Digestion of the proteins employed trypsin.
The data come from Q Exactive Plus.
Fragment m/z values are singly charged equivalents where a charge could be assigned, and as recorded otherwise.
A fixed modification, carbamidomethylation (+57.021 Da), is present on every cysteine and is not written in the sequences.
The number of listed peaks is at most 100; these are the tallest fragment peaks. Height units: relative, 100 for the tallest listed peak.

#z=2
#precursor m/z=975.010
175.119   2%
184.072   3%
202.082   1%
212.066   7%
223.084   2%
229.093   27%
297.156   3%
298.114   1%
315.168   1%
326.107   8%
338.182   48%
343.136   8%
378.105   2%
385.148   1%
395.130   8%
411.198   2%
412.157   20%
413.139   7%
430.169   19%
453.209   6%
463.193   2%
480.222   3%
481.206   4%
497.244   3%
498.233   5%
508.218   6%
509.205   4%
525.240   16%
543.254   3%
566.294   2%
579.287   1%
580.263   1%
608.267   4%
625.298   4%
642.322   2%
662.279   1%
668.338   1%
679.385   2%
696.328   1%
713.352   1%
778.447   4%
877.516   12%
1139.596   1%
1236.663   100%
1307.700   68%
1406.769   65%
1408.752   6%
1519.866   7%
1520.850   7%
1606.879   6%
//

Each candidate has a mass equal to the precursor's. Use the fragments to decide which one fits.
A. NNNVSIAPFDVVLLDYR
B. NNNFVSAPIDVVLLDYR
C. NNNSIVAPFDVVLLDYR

NNNSIVAPFDVVLLDYR, listed as C.

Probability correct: 99%
Explained peaks: y1 175.119; y2 338.182; y3 453.209; y4 566.294; y5 679.385; y6 778.447; y7 877.516; y10 1236.663; y11 1307.700; y12 1406.769; y13 1519.866; y14 1606.879; b2 229.093; b3 343.136; b4 430.169; b5 543.254; b6 642.322; b7 713.352; b2-NH3 212.066; b3-NH3 326.107; b4-H2O 412.157; b4-NH3 413.139; b5-H2O 525.240; b6-NH3 625.298; b7-NH3 696.328; internal NS-H2O 184.072; internal NS 202.082; internal NSI-H2O 297.156; internal NSI 315.168